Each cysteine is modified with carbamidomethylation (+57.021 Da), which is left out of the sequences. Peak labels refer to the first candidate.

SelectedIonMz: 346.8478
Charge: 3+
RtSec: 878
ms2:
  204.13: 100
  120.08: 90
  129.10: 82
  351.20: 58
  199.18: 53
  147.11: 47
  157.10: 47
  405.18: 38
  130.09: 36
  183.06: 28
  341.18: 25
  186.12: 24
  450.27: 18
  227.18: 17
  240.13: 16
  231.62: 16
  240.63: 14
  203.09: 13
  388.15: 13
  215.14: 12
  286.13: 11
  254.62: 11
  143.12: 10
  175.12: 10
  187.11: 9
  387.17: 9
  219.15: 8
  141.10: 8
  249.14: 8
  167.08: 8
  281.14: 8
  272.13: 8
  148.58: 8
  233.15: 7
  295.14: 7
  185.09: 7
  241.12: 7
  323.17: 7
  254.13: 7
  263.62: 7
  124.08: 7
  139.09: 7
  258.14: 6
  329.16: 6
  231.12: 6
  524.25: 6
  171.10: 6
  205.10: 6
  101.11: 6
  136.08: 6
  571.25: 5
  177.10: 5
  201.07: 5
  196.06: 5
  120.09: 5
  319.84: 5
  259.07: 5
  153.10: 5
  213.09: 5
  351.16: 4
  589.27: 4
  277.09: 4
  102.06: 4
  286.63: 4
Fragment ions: 101.11 -> a1, 102.06 -> imm E, 120.08 -> imm F, 129.10 -> y1-H2O, 130.09 -> y1-NH3, 147.11 -> y1, 157.10 -> internal-PS-CO, 167.08 -> internal-PS-H2O, 177.10 -> internal-FG-CO, 185.09 -> internal-PS, 186.12 -> y2-H2O, 187.11 -> y2-NH3, 203.09 -> b3++, 204.13 -> y2, 205.10 -> internal-FG, 240.13 -> b2-H2O, 241.12 -> b2-NH3, 258.14 -> b2, 259.07 -> internal-EM(ox)-H2O, 277.09 -> internal-EM(ox), 286.13 -> b5-H2O++, 286.63 -> b5-NH3++, 295.14 -> b5++, 341.18 -> b3-CH4SO, 351.20 -> y3, 387.17 -> b3-H2O, 388.15 -> b3-NH3, 405.18 -> b3, 450.27 -> y4, 571.25 -> b5-H2O, 589.27 -> b5
Possible identities:
#1 KEM(ox)PSVFGK, almost certain, 99%
Calculated mass: 1037.5216 Da; Intensity explained: 69%; Cleavages seen: 6 of 8; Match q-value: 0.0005; Stretches of unproven order: K1-E2, P4-S5

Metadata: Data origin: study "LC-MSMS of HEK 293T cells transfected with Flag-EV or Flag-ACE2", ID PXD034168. Taxon: Homo sapiens. Affinity purification–mass spectrometry to identify proteins interacting with the SARS-CoV-2 entry receptor ACE2. HEK293T cells were transfected with Flag-tagged ACE2 or Flag empty vector, lysates were immunoprecipitated with anti-FLAG beads, and the whole gel lane was analysed in two replicates per condition. Conditions of this sample: strain: HEK293T; material: cell lysate; genotype: Flag empty vector; treatment: bait: none (Flag empty vector control); extract: anti-FLAG M2 immunoprecipitation, whole gel lane. Protein cleavage by trypsin. Which instrument and fragmentation? Q Exactive HF and HCD.